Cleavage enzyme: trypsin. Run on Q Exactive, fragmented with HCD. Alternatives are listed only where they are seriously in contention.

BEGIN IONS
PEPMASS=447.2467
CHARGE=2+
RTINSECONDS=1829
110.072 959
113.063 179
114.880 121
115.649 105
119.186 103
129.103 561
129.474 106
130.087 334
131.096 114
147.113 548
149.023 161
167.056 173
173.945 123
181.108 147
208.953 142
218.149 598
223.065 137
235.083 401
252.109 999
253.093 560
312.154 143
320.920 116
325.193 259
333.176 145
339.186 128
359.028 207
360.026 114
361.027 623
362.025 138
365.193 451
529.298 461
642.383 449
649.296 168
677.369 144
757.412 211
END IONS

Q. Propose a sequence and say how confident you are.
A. NHIPVDAK 99%

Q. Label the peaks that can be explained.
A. 252.109 -> b2 | 110.072 -> Imm-H | 218.149 -> y2 | 129.103 -> y1-H2O | 147.113 -> y1 | 529.298 -> y5 | 365.193 -> b3 | 642.383 -> y6 | 235.083 -> b2-NH3 | 130.087 -> y1-NH3 | 333.176 -> y3 | 312.154 -> int PVD

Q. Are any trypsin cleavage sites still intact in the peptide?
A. It has none.